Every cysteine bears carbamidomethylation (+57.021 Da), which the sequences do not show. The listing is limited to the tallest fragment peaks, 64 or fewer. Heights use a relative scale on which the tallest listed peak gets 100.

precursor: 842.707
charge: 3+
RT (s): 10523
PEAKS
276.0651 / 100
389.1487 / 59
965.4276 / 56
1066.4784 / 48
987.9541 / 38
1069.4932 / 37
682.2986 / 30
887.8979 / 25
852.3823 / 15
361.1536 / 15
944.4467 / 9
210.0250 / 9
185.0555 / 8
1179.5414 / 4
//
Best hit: CDIYSLAGTNDHITPWPSCYR (confidence 0.99)
Calculated mass: 2525.1104 Da; Bond coverage: 9 of 20; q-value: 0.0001; Species: Pseudomonas putida; Measured neutral mass: 2525.099 Da
Fragment assignments: 682.2986 is y5, 965.4276 is y7, 1066.4784 is y8, 852.3823 is y14^2, 887.8979 is y15^2, 944.4467 is y16^2, 987.9541 is y17^2, 1069.4932 is y18^2, 276.0651 is b2, 389.1487 is b3, 361.1536 is a3

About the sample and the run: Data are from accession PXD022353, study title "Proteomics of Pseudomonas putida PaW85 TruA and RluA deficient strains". The sample analysed here came from Pseudomonas putida KT2440. Conditions of this sample: strain: PaW85 (KT2440 isogenic); material: whole cells; genotype: rluA deletion; medium: M9 glucose + casamino acids; time: mid-log phase. Proteolytic enzyme: trypsin. These spectra were measured on LTQ Orbitrap XL.